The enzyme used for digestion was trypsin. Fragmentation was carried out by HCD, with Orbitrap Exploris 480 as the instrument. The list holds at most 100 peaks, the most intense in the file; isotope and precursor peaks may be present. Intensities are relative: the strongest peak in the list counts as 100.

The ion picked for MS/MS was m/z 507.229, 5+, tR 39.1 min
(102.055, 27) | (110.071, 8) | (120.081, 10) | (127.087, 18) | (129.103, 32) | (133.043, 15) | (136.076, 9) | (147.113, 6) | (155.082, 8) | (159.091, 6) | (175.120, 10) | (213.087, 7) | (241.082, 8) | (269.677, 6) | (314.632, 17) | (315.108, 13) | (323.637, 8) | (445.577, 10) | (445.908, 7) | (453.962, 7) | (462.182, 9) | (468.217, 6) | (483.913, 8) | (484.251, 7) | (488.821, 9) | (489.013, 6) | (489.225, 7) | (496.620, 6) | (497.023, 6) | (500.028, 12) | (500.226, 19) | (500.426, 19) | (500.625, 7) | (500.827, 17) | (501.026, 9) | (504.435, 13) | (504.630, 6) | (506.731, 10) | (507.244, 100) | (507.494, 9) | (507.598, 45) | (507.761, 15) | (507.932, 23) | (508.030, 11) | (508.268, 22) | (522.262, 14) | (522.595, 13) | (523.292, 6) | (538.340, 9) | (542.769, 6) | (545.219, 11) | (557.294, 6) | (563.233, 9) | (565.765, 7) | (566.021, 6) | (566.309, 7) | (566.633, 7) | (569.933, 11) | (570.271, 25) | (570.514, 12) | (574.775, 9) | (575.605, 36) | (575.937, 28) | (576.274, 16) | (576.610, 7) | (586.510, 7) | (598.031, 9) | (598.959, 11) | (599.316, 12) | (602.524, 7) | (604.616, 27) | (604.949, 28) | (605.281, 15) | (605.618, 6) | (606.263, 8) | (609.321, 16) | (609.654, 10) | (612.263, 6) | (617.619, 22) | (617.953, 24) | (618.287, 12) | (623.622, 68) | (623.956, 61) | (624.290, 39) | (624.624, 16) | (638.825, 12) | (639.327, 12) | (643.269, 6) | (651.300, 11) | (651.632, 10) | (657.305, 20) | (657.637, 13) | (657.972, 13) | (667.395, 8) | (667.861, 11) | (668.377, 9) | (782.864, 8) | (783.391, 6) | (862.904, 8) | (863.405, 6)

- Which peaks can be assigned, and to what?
  y1 +R 175.120, y4++ +HLL 269.677, y5 +E 667.395, y10++ 667.861, y10+++ 445.577, y12+++ +DD 522.262, y13++ +C[Carbamidomethyl] 862.904, y13+++ 575.605, y14+++ +S 604.616, y15+++ +G 623.622, y16+++ +T 657.305, b2 +GP 155.082, b4 +C[Carbamidomethyl]F 462.182, b5 +T 563.233, b5-H2O 545.219, a2 127.087, immonium E 102.055, immonium H 110.071, immonium F 120.081, immonium C(cam) 133.043, y10+++ isotope 445.908, y12+++ isotope 522.595, y13+++ isotope 575.937, y13+++ 2nd isotope 576.274, y13+++ 3rd isotope 576.610, y14+++ isotope 604.949, y14+++ 2nd isotope 605.281, y14+++ 3rd isotope 605.618, y15+++ isotope 623.956, y15+++ 2nd isotope 624.290, y15+++ 3rd isotope 624.624, y16+++ isotope 657.637, y16+++ 2nd isotope 657.972, y13++ isotope 863.405

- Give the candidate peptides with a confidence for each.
  GPC[Carbamidomethyl]FTTGSC[Carbamidomethyl]DDHC[Carbamidomethyl]KNKEHLLR (confidence 99%)